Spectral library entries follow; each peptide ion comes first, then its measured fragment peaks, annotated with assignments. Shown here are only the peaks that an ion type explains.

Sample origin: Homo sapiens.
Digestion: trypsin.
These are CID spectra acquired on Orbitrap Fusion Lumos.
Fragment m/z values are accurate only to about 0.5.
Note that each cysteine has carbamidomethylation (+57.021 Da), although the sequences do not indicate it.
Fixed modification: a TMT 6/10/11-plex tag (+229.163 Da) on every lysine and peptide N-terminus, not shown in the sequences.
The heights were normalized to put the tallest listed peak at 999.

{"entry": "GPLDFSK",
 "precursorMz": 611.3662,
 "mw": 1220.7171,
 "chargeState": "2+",
 "mz_values": [259.2, 287.2, 376.3, 377.3, 384.3, 463.3, 468.4, 469.4, 497.4, 592.4, 602.4, 707.5, 725.4, 759.5, 818.5, 838.5, 846.5, 935.7],
 "intensity_values": [155, 536, 999, 45, 57, 516, 101, 385, 577, 249, 707, 58, 379, 243, 65, 118, 192, 827],
 "label": ["a1", "b1", "y1", "y1 isotope", "b2", "y2", "y6++", "a3", "b3", "y3-H2O", "precursor-H2O++", "y4-H2O", "y4", "b5", "a6", "y5", "b6", "y6"]}
Estimated confidence: very likely, 85%

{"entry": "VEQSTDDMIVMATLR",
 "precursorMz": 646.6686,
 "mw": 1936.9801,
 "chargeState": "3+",
 "mz_values": [288.3, 389.3, 390.3, 402.3, 442.4, 460.3, 461.3, 503.0, 568.6, 573.5, 586.5, 591.4, 625.2, 672.4, 674.3, 690.5, 739.9, 774.3, 803.6, 1004.6, 1135.7, 1248.6],
 "intensity_values": [73, 183, 54, 28, 45, 266, 101, 145, 367, 59, 39, 317, 999, 58, 235, 463, 84, 23, 87, 124, 110, 21],
 "label": ["y2", "y3", "y3 isotope", "y7++", "y4-H2O", "y4", "y4 isotope", "b7++", "b8++", "y5-H2O", "b3", "y5", "b9++", "y6-H2O", "b10++", "y6", "b11++", "b5", "y7", "b7", "b8", "b9"]}
Estimated confidence: near certain, 99%